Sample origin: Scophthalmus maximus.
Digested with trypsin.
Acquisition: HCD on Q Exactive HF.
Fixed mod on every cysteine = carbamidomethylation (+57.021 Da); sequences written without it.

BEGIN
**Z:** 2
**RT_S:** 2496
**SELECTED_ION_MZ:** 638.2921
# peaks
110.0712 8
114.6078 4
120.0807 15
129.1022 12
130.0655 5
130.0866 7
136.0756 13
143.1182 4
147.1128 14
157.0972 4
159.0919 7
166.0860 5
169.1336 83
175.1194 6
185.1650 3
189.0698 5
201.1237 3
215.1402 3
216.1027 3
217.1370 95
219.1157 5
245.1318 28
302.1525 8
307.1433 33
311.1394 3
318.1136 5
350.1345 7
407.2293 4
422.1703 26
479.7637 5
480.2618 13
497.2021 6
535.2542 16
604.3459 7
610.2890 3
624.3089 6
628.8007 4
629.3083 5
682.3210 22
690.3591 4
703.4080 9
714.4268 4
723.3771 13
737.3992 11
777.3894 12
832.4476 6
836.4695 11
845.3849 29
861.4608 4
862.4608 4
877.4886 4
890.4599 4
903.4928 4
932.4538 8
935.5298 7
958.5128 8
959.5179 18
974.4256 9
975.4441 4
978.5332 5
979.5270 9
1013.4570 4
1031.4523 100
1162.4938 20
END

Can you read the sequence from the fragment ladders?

With a charge of 2+, the precursor at m/z 638.2921 amounts to 1274.570 Da as a neutral molecule.

y series | from C-terminus | start H2O + H+ (19.018):
y1 147.1128: +128.0950 = K
y2 307.1433: +160.0305 = C(+57.02)
y3 422.1703: +115.0270 = D
y4 535.2542: +113.0839 = L/I
y5 682.3210: +147.0668 = F
y6 845.3849: +163.0639 = Y
y7 974.4256: +129.0407 = E
y8 1031.4523: +57.0267 = G
y9 1162.4938: +131.0415 = M
What remains between the final y ion and the whole peptide (MH+)? 113.08 = L/I

b series, reading in from the N-terminus, initial value a proton (1.007):
b2 245.1318: +244.1245 = maybe F + P, or L/I + M; order not shown
b3 302.1525: +57.0207 = G

Peptide matched to the spectrum: LMGEYFIDCK, computed mass 1274.568 Da. The masses do not tell L from I, so that choice is not read from the ladders.

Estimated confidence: secure
Annotated peaks: y8 1031.4523, a2 217.1370, y2 307.1433, y6 845.3849, b2 245.1318, y3 422.1703, y5 682.3210, y9 1162.4938, y4 535.2542, immonium F 120.0807, y1 147.1128, immonium Y 136.0756, y1-H2O 129.1022, y7 974.4256, b3 302.1525, y1-NH3 130.0866, int. GEY 350.1345, int. GEYF 497.2021, int. MG 189.0698, int. MGE 318.1136, int. YF 311.1394